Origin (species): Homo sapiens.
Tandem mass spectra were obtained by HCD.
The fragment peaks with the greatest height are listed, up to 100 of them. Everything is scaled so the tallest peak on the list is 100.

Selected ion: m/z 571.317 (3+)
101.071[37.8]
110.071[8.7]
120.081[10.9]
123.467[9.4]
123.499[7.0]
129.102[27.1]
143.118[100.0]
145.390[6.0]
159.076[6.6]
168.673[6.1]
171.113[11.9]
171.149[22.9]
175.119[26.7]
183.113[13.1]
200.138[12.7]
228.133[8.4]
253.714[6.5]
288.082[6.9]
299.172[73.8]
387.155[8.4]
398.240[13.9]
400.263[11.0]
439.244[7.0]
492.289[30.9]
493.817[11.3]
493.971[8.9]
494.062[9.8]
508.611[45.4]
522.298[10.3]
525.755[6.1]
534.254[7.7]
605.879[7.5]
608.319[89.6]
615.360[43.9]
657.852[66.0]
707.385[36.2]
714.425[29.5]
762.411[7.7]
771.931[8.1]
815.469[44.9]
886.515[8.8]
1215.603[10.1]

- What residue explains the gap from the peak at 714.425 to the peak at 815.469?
  Here the gap is 101.044, a match for threonine (T) with its residue mass of 101.048.

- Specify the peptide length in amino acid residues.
  16 residues long.

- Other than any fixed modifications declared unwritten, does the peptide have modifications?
  Modifications to report: none.

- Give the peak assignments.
  m/z 175.119: y1
m/z 400.263: y3
m/z 615.360: y5
m/z 714.425: y6
m/z 815.469: y7
m/z 522.298: y9++
m/z 608.319: y11++
m/z 657.852: y12++
m/z 707.385: y13++
m/z 171.113: b2
m/z 299.172: b3
m/z 398.240: b4
m/z 762.411: y14-H2O++
m/z 143.118: a2
m/z 200.138: int. QV-CO
m/z 228.133: int. QV
m/z 288.082: int. GDD
m/z 101.071: Q immonium

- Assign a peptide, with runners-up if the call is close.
  GIQVVGDDLTVTNPKR
Assignment confidence: 0.99

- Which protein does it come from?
  Alpha-enolase (ENO1, P06733), residues 312 to 327.

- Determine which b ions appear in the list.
  b2, b3 and b4.

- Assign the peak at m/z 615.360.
  The identity of the m/z 615.360 peak is y5: the last 5 residues (TNPKR), charge 1+.